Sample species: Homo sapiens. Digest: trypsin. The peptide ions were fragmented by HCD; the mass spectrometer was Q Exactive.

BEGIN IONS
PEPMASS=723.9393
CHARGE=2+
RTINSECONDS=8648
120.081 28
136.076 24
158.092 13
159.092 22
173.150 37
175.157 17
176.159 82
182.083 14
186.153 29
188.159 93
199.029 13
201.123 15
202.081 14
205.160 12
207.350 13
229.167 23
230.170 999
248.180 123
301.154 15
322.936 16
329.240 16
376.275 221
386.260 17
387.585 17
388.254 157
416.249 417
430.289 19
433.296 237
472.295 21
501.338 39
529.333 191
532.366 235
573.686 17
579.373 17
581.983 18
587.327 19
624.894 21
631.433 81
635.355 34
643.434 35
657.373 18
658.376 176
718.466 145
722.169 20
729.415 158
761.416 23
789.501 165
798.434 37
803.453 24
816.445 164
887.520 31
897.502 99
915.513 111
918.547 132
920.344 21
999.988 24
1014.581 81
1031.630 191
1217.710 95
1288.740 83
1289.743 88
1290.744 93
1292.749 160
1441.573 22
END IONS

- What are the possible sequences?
  (+229.16)-WLEASVVGK(+229.16), probability 99%

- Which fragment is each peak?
  159.09 (imm. W), 230.17 (whole tag), 376.28 (y1), 388.25 (a1), 416.25 (b1), 433.30 (y2), 501.34 (a2), 529.33 (b2), 532.37 (y3), 631.43 (y4), 658.38 (b3), 718.47 (y5), 729.42 (b4), 789.50 (y6), 798.43 (b5-H2O), 816.45 (b5), 887.52 (a6), 897.50 (b6-H2O), 915.51 (b6), 918.55 (y7), 1014.58 (b7), 1031.63 (y8)

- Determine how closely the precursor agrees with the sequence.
  The deviation from the calculated m/z of 723.9397 is -0.5 ppm.

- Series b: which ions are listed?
  b1, b2, b3, b4, b5, b6 and b7.

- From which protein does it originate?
  Thrombospondin-3 (THBS3, P49746), residues 84 to 92.

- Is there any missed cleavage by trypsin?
  Missed cleavages: none.